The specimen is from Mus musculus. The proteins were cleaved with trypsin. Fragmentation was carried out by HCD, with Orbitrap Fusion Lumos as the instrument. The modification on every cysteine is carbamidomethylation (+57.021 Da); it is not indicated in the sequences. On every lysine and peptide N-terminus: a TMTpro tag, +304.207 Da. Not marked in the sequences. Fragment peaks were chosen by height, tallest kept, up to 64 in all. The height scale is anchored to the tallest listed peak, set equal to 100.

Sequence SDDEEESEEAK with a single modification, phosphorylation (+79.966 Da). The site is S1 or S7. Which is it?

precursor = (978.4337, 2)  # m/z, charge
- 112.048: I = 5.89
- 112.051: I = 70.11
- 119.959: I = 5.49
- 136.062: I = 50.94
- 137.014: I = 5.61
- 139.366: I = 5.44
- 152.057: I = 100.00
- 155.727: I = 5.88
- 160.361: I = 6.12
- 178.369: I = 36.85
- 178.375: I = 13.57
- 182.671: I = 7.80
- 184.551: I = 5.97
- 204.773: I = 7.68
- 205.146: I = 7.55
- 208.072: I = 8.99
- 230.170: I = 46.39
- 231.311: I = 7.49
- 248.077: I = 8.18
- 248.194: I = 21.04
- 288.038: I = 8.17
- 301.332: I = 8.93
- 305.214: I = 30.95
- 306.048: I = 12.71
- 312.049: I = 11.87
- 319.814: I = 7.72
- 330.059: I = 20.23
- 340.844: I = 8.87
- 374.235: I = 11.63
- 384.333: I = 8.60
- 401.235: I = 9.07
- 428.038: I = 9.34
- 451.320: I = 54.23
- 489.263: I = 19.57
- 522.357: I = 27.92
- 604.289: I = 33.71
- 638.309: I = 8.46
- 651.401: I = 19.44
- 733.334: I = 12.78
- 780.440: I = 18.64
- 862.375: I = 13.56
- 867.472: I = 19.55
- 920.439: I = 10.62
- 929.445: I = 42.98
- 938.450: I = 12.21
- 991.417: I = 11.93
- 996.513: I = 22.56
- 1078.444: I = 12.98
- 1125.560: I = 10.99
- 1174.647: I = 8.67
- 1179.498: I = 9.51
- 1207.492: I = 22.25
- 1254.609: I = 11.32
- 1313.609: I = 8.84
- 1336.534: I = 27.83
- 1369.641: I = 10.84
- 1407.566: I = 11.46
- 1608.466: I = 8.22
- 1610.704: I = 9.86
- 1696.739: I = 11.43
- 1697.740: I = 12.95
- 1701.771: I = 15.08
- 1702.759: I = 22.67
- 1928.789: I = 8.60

The peptide is S(+79.97)DDEEESEEAK; the site is S1. ion(s): y5 at 867.472, y6 at 996.513 and y8 at 1254.609 | fits: S1 | does not fit: S7.

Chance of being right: 99%
Labelled peaks:
451.320,y1
522.357,y2
651.401,y3
780.440,y4
867.472,y5
996.513,y6
1125.560,y7
1254.609,y8
1369.641,y9
489.263,b2-H3PO4
604.289,b3-H3PO4
733.334,b4-H3PO4
862.375,b5-H3PO4
991.417,b6-H3PO4
1078.444,b7-H3PO4
1207.492,b8-H3PO4
1336.534,b9-H3PO4
1407.566,b10-H3PO4
929.445,precursor-H3PO4²⁺
305.214,whole tag